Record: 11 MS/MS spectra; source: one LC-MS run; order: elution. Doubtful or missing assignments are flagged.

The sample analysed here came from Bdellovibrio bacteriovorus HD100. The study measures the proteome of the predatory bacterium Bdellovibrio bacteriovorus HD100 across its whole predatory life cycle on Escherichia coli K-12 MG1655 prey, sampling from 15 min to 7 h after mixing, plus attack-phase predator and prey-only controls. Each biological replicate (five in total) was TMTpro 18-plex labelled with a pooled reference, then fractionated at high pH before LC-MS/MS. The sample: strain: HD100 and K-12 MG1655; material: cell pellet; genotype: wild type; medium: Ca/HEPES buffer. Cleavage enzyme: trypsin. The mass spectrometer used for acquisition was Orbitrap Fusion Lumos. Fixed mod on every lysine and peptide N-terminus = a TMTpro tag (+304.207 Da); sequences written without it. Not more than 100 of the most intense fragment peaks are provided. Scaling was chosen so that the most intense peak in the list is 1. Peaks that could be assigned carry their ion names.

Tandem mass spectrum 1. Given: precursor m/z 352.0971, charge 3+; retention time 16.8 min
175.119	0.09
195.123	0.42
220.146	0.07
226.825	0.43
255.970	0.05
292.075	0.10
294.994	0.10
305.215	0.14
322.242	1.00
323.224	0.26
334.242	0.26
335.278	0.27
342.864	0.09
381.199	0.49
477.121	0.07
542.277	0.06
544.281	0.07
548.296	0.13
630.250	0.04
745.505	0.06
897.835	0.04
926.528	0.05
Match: not identified
Measured neutral mass: 1053.269 Da

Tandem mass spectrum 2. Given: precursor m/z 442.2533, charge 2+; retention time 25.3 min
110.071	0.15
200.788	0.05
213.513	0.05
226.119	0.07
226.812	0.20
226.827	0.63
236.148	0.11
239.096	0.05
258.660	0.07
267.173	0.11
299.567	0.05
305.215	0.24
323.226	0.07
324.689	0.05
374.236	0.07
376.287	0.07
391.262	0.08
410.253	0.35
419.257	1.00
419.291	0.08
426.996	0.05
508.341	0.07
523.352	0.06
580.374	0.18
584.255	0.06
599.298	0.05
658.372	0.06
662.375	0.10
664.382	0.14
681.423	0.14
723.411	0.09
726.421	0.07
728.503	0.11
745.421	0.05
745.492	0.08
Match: unknown
Measured neutral mass: 882.492 Da

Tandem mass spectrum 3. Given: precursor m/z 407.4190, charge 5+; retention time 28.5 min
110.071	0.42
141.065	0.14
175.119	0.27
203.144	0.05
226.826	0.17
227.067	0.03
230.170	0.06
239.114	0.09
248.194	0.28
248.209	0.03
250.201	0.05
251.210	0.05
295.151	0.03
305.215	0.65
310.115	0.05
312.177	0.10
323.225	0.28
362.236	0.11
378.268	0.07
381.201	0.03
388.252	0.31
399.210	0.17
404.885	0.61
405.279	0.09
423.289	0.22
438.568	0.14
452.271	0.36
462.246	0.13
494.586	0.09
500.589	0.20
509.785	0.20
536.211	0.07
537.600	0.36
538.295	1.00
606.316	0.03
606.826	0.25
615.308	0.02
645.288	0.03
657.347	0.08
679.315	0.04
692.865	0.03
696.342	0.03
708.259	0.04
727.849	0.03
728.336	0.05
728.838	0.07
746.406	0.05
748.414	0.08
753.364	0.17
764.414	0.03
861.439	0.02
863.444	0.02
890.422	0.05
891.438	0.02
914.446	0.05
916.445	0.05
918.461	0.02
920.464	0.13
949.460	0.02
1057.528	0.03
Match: no reliable match
Measured neutral mass: 2032.059 Da

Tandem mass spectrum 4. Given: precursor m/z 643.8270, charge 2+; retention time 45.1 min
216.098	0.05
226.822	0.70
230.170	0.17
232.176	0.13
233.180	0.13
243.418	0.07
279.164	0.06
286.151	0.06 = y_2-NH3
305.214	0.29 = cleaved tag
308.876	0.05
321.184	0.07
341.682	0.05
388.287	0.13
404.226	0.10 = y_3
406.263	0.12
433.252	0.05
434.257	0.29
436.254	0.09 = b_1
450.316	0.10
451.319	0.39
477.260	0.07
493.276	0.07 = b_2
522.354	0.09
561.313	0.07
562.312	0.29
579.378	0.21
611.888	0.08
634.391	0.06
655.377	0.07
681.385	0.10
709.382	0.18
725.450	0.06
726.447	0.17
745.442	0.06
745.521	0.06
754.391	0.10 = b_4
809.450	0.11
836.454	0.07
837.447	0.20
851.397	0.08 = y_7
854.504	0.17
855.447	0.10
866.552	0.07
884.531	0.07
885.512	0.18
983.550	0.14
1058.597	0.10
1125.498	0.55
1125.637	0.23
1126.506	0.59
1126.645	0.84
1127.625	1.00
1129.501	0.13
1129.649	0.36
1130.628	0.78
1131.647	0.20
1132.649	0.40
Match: MGFNETQR
Reliability: 50%
Measured neutral mass: 1285.639 Da

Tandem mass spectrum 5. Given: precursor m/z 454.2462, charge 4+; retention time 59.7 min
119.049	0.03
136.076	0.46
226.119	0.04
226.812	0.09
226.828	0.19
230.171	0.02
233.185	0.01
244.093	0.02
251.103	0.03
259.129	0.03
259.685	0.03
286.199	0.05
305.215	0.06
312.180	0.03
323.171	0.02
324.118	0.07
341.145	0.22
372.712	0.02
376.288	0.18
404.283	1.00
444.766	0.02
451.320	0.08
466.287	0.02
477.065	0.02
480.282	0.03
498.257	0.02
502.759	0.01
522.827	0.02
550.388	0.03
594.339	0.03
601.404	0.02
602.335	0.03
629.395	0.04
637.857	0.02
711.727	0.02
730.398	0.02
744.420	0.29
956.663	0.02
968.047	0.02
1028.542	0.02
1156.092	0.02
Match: not identified
Measured neutral mass: 1812.956 Da

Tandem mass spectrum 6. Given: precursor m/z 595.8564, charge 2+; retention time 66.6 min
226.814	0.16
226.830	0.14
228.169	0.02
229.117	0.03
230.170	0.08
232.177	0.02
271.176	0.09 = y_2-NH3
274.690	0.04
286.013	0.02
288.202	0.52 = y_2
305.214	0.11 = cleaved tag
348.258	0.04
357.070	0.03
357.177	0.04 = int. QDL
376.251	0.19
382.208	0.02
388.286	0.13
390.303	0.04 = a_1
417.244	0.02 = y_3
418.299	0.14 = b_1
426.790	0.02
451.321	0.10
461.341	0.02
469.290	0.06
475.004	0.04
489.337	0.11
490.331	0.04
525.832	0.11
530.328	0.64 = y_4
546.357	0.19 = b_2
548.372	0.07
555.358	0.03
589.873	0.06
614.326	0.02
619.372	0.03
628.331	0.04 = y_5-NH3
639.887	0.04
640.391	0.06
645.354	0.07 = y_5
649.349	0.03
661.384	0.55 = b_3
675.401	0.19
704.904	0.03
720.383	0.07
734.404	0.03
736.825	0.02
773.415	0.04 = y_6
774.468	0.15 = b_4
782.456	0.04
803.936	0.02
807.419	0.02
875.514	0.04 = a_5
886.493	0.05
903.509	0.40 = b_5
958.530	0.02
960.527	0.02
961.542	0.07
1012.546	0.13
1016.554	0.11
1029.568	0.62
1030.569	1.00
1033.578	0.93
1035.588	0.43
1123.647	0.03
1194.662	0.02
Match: LQDLELR
Reliability: 70%
Measured neutral mass: 1189.698 Da

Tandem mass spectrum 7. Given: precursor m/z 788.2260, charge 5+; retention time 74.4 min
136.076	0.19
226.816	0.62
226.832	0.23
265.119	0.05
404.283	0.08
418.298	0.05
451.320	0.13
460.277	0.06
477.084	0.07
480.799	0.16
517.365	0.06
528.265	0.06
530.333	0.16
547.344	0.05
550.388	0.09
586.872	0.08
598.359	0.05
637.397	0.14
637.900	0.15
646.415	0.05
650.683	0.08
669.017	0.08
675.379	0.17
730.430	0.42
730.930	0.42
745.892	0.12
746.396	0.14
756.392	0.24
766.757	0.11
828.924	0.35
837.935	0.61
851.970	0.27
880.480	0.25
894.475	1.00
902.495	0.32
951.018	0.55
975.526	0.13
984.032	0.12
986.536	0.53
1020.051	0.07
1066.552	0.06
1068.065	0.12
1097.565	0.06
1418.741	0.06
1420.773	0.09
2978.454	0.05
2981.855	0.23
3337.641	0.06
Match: not identified
Measured neutral mass: 3936.094 Da

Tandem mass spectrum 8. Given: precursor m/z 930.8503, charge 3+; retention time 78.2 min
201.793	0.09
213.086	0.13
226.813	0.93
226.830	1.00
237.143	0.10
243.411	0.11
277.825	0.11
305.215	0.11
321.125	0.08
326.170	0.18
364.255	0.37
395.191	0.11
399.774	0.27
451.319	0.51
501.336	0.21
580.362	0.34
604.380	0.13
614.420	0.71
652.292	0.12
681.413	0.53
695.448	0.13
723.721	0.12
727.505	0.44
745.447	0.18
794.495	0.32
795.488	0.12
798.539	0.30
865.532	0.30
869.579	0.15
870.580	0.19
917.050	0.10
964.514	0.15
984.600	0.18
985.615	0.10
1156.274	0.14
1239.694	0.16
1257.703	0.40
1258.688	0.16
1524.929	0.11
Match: unknown
Measured neutral mass: 2789.529 Da

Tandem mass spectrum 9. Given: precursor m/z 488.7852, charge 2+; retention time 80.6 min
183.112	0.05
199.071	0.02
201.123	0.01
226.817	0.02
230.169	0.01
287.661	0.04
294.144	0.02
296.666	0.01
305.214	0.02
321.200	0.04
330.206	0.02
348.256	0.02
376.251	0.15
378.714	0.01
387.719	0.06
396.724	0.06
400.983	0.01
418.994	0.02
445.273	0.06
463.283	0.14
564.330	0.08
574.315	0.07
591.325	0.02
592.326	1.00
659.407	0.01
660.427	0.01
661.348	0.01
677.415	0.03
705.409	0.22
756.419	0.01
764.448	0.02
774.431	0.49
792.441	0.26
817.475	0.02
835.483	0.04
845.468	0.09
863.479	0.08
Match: unidentified
Measured neutral mass: 975.556 Da

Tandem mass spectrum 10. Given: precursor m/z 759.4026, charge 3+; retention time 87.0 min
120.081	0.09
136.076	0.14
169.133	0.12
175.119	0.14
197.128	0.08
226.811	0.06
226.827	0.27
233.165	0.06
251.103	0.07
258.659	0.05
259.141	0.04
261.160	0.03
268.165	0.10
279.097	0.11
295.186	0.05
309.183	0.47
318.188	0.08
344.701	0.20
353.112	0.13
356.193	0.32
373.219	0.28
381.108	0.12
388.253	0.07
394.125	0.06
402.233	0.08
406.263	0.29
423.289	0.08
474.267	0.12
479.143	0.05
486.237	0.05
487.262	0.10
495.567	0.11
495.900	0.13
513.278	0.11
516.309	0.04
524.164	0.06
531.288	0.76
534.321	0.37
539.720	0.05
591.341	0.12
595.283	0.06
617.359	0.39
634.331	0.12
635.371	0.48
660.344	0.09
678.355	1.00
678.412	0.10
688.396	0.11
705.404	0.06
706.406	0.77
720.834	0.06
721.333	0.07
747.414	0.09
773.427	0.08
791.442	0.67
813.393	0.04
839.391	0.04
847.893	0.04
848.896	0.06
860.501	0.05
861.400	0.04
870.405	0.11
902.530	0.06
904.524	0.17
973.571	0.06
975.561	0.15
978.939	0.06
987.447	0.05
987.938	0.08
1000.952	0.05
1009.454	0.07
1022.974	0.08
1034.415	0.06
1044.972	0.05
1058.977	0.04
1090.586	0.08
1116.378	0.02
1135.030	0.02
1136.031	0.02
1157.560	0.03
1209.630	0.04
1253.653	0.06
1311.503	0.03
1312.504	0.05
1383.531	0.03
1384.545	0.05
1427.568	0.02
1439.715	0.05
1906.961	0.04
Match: no confident match
Measured neutral mass: 2275.186 Da

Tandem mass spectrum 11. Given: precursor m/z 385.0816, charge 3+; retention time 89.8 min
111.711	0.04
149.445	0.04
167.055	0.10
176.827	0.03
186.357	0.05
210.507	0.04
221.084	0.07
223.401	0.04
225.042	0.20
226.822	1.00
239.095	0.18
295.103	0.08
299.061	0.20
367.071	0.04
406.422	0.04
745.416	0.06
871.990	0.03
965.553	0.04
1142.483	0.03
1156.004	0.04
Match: not identified
Measured neutral mass: 1152.223 Da